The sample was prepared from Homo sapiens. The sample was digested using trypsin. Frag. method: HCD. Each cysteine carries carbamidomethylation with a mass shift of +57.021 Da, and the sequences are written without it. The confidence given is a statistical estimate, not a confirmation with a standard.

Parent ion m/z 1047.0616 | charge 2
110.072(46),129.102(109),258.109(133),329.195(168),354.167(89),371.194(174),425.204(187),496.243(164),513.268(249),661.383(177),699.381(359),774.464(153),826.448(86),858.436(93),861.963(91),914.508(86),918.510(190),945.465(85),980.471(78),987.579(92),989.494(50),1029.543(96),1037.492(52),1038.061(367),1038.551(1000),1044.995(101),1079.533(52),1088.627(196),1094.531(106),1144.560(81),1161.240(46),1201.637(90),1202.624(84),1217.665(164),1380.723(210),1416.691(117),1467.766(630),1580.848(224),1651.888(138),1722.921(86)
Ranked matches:
1. QELAAISYETNVLGFKGPR, probability 99%
Mods: none
Calculated monoisotopic mass: 2092.0953 Da
Precursor error: +6.4 ppm
Intensity explained: 76%
Bonds covered: 12 of 18
Protein match: Tubby-related protein 3 (TULP3, O75386)
Stretches of unproven order: Q1-E2, N11-V12, G14-K16, G17-R19
Peaks accounted for: parent-17^2+ 1038.551 | y13 1467.766 | parent-18^2+ 1038.061 | b5 513.268 | y14 1580.848 | y12 1380.723 | y10 1088.627 | y17^2+ 918.510 | b4-17 425.204 | y6 661.383 | b3 371.194 | y3 329.195 | b5-17 496.243 | y11 1217.665 | y7 774.464 | y15 1651.888 | b2 258.109 | b8-18 858.436 | y9 987.579 | y16^2+ 861.963 | b3-17 354.167 | y15^2+ 826.448 | y16 1722.921